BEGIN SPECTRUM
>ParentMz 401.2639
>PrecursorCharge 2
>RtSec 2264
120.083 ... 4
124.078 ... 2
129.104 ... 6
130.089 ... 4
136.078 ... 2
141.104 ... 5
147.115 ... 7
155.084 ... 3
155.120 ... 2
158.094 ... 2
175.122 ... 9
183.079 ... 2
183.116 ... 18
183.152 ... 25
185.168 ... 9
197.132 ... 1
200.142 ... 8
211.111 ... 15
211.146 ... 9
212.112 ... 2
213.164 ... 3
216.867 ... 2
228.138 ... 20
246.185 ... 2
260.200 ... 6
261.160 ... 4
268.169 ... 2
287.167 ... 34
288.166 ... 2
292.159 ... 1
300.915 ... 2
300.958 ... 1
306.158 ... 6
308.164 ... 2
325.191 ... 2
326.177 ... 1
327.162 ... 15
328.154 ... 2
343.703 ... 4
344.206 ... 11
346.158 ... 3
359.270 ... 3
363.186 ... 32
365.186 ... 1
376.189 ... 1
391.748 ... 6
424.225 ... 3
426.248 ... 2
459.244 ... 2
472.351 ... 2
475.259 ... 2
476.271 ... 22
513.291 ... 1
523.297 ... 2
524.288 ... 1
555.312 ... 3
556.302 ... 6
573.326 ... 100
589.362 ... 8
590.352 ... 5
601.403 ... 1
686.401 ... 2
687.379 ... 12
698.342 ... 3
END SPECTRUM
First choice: VILTEVK (confidence 80%)
Observed mass: 800.513 Da
Annotation:
| m/z | ion |
|---|---|
| 129.104 | y1-H2O |
| 130.089 | y1-NH3 |
| 147.115 | y1 |
| 185.168 | a2 |
| 213.164 | b2 |
| 246.185 | y2 |
| 459.244 | y4-NH3 |
| 476.271 | y4 |
| 589.362 | y5 |

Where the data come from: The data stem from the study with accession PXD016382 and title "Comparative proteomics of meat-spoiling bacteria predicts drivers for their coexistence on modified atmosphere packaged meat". Conditions of this sample: material: bacterial cells; medium: meat simulation medium; time: exponential growth phase. Enzyme: trypsin. Fragmentation was carried out by HCD, with Q Exactive HF-X as the instrument.